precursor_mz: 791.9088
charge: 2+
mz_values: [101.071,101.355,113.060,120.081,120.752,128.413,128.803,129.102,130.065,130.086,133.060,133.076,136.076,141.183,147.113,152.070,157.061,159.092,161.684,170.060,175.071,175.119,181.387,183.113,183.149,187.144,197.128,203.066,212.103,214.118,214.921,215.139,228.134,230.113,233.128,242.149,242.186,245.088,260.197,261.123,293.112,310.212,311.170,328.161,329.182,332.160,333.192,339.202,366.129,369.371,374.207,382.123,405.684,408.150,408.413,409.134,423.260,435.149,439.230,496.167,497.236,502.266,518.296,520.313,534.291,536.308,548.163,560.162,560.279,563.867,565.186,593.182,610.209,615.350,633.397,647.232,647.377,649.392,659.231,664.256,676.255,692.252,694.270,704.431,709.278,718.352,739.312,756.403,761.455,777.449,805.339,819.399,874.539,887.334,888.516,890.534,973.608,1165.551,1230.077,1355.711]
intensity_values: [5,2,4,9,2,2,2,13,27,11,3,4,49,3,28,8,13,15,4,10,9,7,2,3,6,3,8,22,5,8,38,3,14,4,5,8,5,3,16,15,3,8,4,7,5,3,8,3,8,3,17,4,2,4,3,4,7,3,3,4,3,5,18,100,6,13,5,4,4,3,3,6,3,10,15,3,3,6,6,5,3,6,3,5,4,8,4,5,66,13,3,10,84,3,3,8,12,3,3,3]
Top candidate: unknown
Precursor neutral mass: 1581.803 Da

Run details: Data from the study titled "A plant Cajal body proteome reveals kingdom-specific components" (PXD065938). The biological source of the sample is Nicotiana benthamiana. Conditions of this sample: material: leaf; extract: streptavidin-enriched biotinylated proteins; treatment: biotin labelling; method: Q Exactive HF, top7; pooled peak list. The peptides result from digestion with trypsin. Processing: isotope clusters collapsed and converted to charge 1; other peaks left as measured.